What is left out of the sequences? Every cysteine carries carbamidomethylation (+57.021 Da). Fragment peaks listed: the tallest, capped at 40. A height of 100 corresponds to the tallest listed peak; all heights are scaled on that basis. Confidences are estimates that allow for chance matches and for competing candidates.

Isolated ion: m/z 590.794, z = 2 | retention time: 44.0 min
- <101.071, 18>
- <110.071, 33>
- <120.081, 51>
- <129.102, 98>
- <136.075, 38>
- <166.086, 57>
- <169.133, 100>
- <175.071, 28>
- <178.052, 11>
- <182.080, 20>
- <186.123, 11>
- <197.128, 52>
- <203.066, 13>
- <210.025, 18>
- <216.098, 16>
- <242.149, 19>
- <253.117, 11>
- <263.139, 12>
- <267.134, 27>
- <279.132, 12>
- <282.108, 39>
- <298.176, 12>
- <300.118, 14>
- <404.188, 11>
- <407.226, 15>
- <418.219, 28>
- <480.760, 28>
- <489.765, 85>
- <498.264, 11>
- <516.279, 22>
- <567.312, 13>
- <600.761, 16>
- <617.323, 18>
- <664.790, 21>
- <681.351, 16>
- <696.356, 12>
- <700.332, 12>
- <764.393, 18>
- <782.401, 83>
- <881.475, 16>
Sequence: DSPVTNTKATF
Reliability: 0.99
Mods: none; Molecular formula: C51H81N13O19; Protein: Acyl-CoA synthetase short-chain family member 3, mitochondrial (ACSS3, Q9H6R3); Taxon: Homo sapiens; Precursor neutral mass: 1179.573 Da; Order not fixed by the main ion series: D1-S2, T7-A9
Labelled peaks: 166.086 [y1] | 267.134 [y2] | 567.312 [y5] | 681.351 [y6] | 782.401 [y7] | 881.475 [y8] | 489.765 [y9^2] | 203.066 [b2] | 300.118 [b3] | 764.393 [y7-18] | 480.760 [y9-18^2] | 282.108 [b3-18] | 175.071 [a2] | 169.133 [internal PV-28] | 197.128 [internal PV] | 216.098 [internal TN] | 298.176 [internal PVT] | 120.081 [imm. F]

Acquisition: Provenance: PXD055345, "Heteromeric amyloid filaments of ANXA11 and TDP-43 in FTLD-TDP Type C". Sample source (organism): Homo sapiens. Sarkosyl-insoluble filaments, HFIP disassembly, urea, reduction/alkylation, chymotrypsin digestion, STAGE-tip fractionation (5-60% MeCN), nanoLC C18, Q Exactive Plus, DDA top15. Experimental condition: material: prefrontal cortex, sarkosyl-insoluble filament extract; clinical group: FTLD-TDP type C; extract: sarkosyl-insoluble, chymotrypsin digest; fraction: 2. Enzyme: chymotrypsin. Spectra were acquired by HCD fragmentation; the instrument was Q Exactive Plus.